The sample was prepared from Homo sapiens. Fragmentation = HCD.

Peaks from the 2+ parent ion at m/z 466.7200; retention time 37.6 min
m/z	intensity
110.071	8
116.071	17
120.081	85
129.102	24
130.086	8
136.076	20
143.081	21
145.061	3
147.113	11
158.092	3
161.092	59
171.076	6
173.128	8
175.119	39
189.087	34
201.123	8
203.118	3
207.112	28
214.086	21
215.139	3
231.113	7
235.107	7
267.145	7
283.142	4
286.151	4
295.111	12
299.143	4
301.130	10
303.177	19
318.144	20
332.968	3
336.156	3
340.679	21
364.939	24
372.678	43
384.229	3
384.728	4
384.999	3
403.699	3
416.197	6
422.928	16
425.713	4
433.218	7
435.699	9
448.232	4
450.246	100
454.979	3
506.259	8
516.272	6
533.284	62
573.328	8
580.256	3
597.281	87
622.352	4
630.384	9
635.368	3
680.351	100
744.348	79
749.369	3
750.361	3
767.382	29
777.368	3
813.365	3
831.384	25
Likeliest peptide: TSFM(+15.99)FQR, probability 0.99
Chemical formula: C41H61N11O12S | Monoisotopic mass: 931.4222 Da | Share of listed intensity explained: 75% | Protein match: Annexin A4 (ANXA4, P09525) | Neutral mass: 931.425 Da
Peak identities:
680.351: y5-CH4SO
450.246: y3
597.281: y4
120.081: immonium F
744.348: y5
533.284: y4-CH4SO
161.092: a2
372.678: y5 2+
175.119: y1
189.087: b2
767.382: y6-CH4SO
207.112: int. SF-CO
831.384: y6
340.679: y5-CH4SO 2+
318.144: b3-H2O
303.177: y2
295.111: int. FM(+15.99)
235.107: int. SF
267.145: y4-CH4SO 2+
433.218: y3-NH3
416.197: y6 2+
171.076: b2-H2O
299.143: y4 2+
286.151: y2-NH3
580.256: y4-NH3
336.156: b3
158.092: y1-NH3
813.365: y6-H2O